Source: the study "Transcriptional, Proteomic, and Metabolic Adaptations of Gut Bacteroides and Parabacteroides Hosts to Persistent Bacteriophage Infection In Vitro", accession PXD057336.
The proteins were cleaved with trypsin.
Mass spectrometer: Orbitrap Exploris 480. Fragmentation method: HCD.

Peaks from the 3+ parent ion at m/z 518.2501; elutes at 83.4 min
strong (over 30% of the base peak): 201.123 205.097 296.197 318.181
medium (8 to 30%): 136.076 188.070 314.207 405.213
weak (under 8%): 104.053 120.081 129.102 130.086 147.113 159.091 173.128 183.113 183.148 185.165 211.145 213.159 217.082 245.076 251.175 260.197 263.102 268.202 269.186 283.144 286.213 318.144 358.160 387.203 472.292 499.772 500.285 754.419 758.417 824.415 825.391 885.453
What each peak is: 104.05 -> imm M, 120.08 -> imm F, 129.10 -> y1-H2O, 130.09 -> y1-NH3, 136.08 -> imm Y, 147.11 -> y1, 260.20 -> y2, 283.14 -> a2, 499.77 -> y8++, 754.42 -> y6, 885.45 -> y7
Rank 1: YFDELMELHDLK (good)
Mods: none; Molecular formula: C71H105N15O22S; Cleavages seen: 5 of 11; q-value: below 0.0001; Source protein: Uncharacterized protein (DWX27_04365, A0A412PGV5); Location: 89-100; Taxon: Bacteroides intestinalis; Stretches of unproven order: Y1-E4, E7-D10